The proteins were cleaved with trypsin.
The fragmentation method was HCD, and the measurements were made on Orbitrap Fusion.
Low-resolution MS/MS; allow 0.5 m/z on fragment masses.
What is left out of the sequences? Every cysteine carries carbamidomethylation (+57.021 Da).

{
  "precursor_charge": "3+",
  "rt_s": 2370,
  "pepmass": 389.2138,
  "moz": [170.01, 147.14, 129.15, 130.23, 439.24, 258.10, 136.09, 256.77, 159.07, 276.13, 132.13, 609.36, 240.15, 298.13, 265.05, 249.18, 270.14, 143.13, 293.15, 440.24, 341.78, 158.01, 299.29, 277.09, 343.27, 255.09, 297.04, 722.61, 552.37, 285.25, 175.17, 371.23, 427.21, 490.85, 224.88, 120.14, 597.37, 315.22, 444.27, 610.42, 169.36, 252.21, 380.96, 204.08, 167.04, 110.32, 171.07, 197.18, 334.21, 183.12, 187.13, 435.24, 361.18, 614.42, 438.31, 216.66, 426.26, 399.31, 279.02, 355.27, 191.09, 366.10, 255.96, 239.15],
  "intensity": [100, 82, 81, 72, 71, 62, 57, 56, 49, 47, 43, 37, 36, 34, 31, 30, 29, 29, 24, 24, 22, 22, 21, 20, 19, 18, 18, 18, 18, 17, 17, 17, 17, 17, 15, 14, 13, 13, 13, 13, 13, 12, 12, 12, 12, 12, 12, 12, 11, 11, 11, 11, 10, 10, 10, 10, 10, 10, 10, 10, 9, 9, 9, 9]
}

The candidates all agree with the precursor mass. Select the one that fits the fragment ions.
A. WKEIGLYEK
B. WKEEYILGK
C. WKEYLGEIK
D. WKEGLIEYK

WKEIGLYEK, listed as A. Count the b and y ions that match: 13 for A, 9 for B, 8 for C and 10 for D.

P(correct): 0.99
Annotation: 147.14 is y1, 129.15 is y1-H2O, 439.24 is y3, 136.09 is Y immonium, 159.07 is W immonium, 276.13 is y2, 609.36 is y5, 440.24 is y3 13C, 552.37 is y4, 427.21 is b3-NH3, 315.22 is b2, 444.27 is b3, 610.42 is y5 13C, 614.42 is b5, 426.26 is y7^2 or b3-H2O